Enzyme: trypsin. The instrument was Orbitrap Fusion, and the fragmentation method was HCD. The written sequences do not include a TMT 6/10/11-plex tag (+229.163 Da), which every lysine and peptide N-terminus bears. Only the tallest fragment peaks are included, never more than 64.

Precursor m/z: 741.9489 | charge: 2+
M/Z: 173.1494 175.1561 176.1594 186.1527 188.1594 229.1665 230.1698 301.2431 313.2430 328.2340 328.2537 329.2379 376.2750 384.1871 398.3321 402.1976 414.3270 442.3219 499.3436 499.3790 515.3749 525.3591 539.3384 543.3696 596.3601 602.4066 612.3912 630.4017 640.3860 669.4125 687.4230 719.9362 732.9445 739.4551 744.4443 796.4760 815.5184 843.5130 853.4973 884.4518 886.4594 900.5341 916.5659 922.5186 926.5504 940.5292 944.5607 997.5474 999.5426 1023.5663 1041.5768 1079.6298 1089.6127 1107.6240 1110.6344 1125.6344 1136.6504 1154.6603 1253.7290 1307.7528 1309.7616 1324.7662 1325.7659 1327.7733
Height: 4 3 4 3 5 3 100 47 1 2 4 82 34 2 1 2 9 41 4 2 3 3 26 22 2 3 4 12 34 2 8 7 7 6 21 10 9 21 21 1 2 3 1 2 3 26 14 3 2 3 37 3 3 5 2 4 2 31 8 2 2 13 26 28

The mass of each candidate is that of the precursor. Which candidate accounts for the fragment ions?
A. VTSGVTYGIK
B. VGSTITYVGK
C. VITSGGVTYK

Answer: C, VITSGGVTYK.

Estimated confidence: secure, 99%
Fragment matches: 376.2750 (y1), 539.3384 (y2), 640.3860 (y3), 739.4551 (y4), 796.4760 (y5), 853.4973 (y6), 940.5292 (y7), 1041.5768 (y8), 1154.6603 (y9), 329.2379 (b1), 442.3219 (b2), 543.3696 (b3), 630.4017 (b4), 687.4230 (b5), 744.4443 (b6), 843.5130 (b7), 944.5607 (b8), 1107.6240 (b9), 922.5186 (y7-H2O), 1023.5663 (y8-H2O), 1136.6504 (y9-H2O), 525.3591 (b3-H2O), 612.3912 (b4-H2O), 669.4125 (b5-H2O), 926.5504 (b8-H2O), 1089.6127 (b9-H2O), 301.2431 (a1), 414.3270 (a2), 515.3749 (a3), 602.4066 (a4), 815.5184 (a7), 916.5659 (a8), 1079.6298 (a9), 732.9445 (prec-H2O(2+)), 230.1698 (whole tag)